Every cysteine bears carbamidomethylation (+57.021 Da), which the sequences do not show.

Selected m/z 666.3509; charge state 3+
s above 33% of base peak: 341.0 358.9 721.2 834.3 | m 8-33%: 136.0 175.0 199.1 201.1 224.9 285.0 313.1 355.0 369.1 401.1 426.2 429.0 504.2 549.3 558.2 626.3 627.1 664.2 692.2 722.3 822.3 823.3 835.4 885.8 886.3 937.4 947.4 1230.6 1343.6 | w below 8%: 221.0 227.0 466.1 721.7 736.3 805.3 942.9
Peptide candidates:
- DLPTNLPEGLILGCVTER, probability 90%
Modifications: only the fixed ones
Theoretical neutral mass: 1996.0299 Da
Cleavages seen: 8 of 17
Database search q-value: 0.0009
Protein match: Porphobilinogen deaminase (hemC, Q10VY0)
Precursor neutral mass: 1996.031 Da
Annotated peaks: {"y1": 175.0, "y4": 504.2, "y5": 664.2, "y6": 721.2, "y7": 834.3, "y8": 947.4, "y12": 1343.6, "b9": 937.4, "a2": 201.1, "a6": 626.3, "y7 iso1": 835.4}

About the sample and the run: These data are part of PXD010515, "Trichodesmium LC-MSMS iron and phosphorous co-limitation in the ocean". This one is from Trichodesmium erythraeum IMS101. Sample details: strain: IMS101. Proteins were cut into peptides with trypsin. Source instrument: Orbitrap Fusion. Fragment masses are of low resolution, good to about 0.5 m/z.